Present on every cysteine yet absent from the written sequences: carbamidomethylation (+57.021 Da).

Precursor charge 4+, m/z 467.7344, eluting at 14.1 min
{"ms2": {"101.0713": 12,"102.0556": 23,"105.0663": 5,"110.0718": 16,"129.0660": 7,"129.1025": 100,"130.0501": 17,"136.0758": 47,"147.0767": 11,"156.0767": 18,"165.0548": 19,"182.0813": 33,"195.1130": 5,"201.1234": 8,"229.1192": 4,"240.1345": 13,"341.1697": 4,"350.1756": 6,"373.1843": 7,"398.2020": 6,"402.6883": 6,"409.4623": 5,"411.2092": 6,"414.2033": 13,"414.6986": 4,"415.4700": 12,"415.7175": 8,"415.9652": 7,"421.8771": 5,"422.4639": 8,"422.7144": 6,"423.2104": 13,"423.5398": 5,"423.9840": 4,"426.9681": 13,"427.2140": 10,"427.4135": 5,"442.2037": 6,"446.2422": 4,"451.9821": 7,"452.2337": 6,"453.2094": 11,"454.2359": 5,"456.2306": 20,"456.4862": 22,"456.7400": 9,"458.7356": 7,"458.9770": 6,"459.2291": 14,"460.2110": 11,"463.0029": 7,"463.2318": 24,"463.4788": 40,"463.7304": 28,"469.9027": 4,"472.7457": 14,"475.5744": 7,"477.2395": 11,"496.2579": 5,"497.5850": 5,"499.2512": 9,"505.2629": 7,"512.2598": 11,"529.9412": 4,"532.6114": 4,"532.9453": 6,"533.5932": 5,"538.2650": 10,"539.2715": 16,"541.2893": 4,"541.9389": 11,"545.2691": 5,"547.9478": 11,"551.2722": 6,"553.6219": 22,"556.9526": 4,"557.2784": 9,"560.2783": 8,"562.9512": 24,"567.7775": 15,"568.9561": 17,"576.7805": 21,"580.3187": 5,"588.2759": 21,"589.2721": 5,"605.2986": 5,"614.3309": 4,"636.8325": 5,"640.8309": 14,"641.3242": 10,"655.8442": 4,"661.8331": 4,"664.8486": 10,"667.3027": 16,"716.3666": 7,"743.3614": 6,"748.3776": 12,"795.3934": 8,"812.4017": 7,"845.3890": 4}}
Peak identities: 182.0813 [y1 +Y], 538.2650 [y4 +REA], 667.3027 [y5 +E], 795.3934 [y6 +K], 398.2020 [y6 2+], 512.2598 [y8 2+ +VE], 576.7805 [y9 2+ +E], 640.8309 [y10 2+ +K], 748.3776 [y12 2+ +SQ], 499.2512 [y12 3+], 373.1843 [b3 +SRE], 460.2110 [b4 +S], 588.2759 [b5 +Q], 716.3666 [b6 +K], 423.2104 [b7 2+ +E], 472.7457 [b8 2+ +V], 496.2579 [b12 3+], 539.2715 [b13 3+ +E], 562.9512 [b14 3+ +A], 567.7775 [y9-H2O 2+], 442.2037 [b4-H2O], 350.1756 [b6-NH3 2+], 414.2033 [b7-H2O 2+], 414.6986 [b7-NH3 2+], 463.7304 [b8-H2O 2+], 560.2783 [a5], 463.2318 [precursor-H2O 4+], 463.4788 [precursor-NH3 4+], 101.0713 [imm Q], 102.0556 [imm E], 136.0758 [imm Y]
Best hit: SRESQKEVEKEREAY
P(correct): 0.99
Modifications: none
Formula: C77H126N24O30
Mass error: +0.7 ppm
Explained intensity: 42%
Cleavages seen: 12 of 14
Protein match: Coiled-coil domain-containing protein 127 (CCDC127, Q96BQ5)
Protein positions: 45-59
Protein's organism: Homo sapiens
Precursor neutral mass: 1866.908 Da
Residues the ladder does not order: S1-E3

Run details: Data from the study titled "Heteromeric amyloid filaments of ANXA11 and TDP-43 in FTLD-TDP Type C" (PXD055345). Sample: Homo sapiens. Sample details: material: prefrontal cortex, sarkosyl-insoluble filament extract; clinical group: FTLD-TDP type C; extract: sarkosyl-insoluble, chymotrypsin digest; fraction: 1. The protease used was chymotrypsin. Data were collected with HCD fragmentation on Q Exactive Plus.